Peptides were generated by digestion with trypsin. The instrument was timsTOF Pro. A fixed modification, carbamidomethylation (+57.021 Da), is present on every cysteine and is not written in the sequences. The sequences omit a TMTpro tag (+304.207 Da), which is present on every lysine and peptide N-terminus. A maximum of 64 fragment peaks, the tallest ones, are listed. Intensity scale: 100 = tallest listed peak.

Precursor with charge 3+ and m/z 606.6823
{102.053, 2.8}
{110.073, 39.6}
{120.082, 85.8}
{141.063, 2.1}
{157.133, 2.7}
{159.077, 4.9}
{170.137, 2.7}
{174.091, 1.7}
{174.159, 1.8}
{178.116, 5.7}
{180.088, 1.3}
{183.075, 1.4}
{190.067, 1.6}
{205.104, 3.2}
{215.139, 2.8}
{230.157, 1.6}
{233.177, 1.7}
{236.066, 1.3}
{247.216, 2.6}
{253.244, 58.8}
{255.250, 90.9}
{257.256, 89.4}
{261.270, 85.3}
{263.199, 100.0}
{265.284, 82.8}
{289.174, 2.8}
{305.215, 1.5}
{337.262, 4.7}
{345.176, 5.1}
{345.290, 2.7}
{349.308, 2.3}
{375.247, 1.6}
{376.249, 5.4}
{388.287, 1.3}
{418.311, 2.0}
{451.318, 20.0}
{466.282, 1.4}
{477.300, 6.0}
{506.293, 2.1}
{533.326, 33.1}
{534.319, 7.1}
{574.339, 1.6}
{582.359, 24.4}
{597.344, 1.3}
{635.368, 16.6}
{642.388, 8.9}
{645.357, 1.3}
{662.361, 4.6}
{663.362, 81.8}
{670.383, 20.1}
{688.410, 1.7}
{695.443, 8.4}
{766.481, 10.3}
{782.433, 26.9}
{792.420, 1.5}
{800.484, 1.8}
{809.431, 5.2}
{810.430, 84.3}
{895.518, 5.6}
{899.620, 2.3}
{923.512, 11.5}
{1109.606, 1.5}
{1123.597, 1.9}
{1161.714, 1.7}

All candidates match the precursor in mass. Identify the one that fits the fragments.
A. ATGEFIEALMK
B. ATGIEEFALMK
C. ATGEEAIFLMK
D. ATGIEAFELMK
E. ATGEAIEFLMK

A fits best. How many b and y ions does each candidate match? 12 for A, 8 for B, 9 for C, 7 for D and 8 for E.

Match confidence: very strong
Assigned peaks: 451.318 (y1+), 582.359 (y2+), 695.443 (y3+), 766.481 (y4+), 895.518 (y5+), 376.249 (b1+), 477.300 (b2+), 534.319 (b3+), 663.362 (b4+), 810.430 (b5+), 923.512 (b6+), 1123.597 (b8+), 662.361 (y9-H2O++), 645.357 (b4-H2O+), 792.420 (b5-H2O+), 635.368 (a4+), 782.433 (a5+), 120.082 (immonium F), 305.215 (whole tag)